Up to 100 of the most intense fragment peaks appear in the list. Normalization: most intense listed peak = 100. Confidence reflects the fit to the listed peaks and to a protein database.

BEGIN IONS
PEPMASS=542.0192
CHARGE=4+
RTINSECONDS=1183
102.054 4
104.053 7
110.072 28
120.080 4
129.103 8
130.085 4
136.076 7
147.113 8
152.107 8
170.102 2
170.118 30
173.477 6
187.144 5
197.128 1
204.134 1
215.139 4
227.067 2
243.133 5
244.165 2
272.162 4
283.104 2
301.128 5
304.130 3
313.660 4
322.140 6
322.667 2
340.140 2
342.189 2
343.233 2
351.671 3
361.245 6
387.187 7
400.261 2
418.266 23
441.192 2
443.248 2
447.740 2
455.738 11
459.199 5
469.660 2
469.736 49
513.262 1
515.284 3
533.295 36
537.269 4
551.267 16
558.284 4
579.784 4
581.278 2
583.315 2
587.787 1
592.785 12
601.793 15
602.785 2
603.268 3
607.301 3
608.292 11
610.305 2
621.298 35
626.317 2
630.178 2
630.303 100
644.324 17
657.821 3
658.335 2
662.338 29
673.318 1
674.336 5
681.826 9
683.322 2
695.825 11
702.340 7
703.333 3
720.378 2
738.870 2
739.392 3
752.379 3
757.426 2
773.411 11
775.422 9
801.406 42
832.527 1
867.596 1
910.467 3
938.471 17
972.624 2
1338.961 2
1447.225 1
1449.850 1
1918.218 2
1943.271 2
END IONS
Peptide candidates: {"RGQTC(+57.02)VVHYTGMLEDGK(+86.04)K": "90%"}
Modifications: carbamidomethylation on C5 and hydroxyisobutyrylation on K17 | Chemical formula: C91H149N27O30S2 | Monoisotopic mass: 2164.0405 Da | Cleavages seen: 14 of 17 | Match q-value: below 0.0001 | Protein: Peptidyl-prolyl cis-trans isomerase FKBP1A (Fkbp1a, P26883) | Protein positions: 19-36 | Taxon: Mus musculus | Precursor neutral mass: 2164.048 Da | Residues the ladder does not order: R1-Q3, T4-C5
Marked peaks:
b11²⁺ 630.303
b8²⁺ 469.736
b7 801.406
y4 533.295
b11-H2O²⁺ 621.298
y5 662.338
immonium H 110.072
y3 418.266
y5-H2O 644.324
b8 938.471
b9²⁺ 551.267
b10²⁺ 601.793
b10-H2O²⁺ 592.785
a7 773.411
b12²⁺ 695.825
y6 775.422
y1 147.113
y1-H2O 129.103
immonium Y 136.076
int(DGK(+86.04)) 387.187
b6 702.340
immonium M 104.053
y2 361.245
int(YTG) 322.140
int(LE) 243.133
int(HYTG) 459.199
int(HY) 301.128
int(LE-CO) 215.139
immonium E 102.054
int(GK(+86.04)) 272.162
y1-NH3 130.085
b5 603.268
int(YTG-H2O) 304.130
y4-H2O 515.284
b6²⁺ 351.671
a8 910.467
y2-H2O 343.233
b3 342.189
y5-H2O²⁺ 322.667
int(GK(+86.04)-CO) 244.165

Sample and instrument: The sample analysed here came from Mus musculus. The study examines how lactate accumulating during the ischemia stage of ischemic stroke affects brain injury through protein lysine lactylation. Label-free proteome and lactylproteome profiling compared mouse ischemic cortex from sham mice, mice after 6 h ischemia, and mice after 1.5 h ischemia plus 24 h reperfusion, with three replicates per group. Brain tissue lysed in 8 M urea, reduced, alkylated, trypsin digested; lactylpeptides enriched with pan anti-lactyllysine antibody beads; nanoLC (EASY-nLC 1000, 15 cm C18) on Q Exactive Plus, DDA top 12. The digestion used trypsin. Acquired on Q Exactive Plus with HCD.